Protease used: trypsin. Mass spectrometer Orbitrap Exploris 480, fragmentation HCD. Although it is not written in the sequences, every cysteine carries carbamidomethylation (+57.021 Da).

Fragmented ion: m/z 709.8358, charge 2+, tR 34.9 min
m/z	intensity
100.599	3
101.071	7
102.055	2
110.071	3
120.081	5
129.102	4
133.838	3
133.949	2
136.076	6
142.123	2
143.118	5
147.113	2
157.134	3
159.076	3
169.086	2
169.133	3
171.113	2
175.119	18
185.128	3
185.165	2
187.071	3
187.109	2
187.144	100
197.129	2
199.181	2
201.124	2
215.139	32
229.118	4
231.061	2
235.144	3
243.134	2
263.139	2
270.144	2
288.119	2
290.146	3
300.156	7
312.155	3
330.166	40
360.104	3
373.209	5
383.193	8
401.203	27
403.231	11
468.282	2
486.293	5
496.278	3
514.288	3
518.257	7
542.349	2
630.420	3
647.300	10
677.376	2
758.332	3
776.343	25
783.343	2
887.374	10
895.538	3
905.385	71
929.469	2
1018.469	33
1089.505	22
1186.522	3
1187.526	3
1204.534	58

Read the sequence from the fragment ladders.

The precursor's neutral mass is 1417.657 Da, given m/z 709.8358 and charge 2+.

Here is the y series, read from the C-terminus and starting from water plus a proton (19.018):
y1 175.119: +156.101 = R
y2 290.146: +115.027 = D
y3 403.231: +113.085 = L/I
y4 518.257: +115.026 = D
y5 647.300: +129.043 = E
y6 776.343: +129.043 = E
y7 905.385: +129.042 = E
y8 1018.469: +113.084 = L/I
y9 1089.505: +71.036 = A
y10 1204.534: +115.029 = D
What remains between the final y ion and the whole peptide (MH+)? 214.13 = a gap that could be L/I + T

b ladder from the N-terminus, baseline proton = 1.007:
b2 215.139: +214.132 = a gap that could be L/I + T
b3 330.166: +115.027 = D
b4 401.203: +71.037 = A
b5 514.288: +113.085 = L/I

Combined: [214.132]DALEEEDLDR. These steps give only the mass of each gap. Mass does not tell L from I, so L stands for either.

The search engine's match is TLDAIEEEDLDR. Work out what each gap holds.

TL weighs 214.132, for the gap of 214.132.
The whole peptide comes to 1417.657 Da, against 1417.657 measured.

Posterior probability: 99%
Fragment ions: Imm-E (102.055) | int(AI-CO) (157.134) | int(DA-CO) (159.076) | y1 (175.119) | int(AI) (185.128) | int(DA) (187.071) | a2 (187.144) | b2-H2O (197.129) | int(LD-CO) (201.124) | b2 (215.139) | int(LD) (229.118) | int(IE) (243.134) | y2 (290.146) | int(LDA) (300.156) | b3-H2O (312.155) | b3 (330.166) | a4 (373.209) | b4-H2O (383.193) | b4 (401.203) | y3 (403.231) | a5 (486.293) | b5-H2O (496.278) | b5 (514.288) | y4 (518.257) | y5 (647.300) | y6-H2O (758.332) | y6 (776.343) | y7-H2O (887.374) | y7 (905.385) | y8 (1018.469) | y9 (1089.505) | y10-H2O (1186.522) | y10-H2O isotope (1187.526) | y10 (1204.534)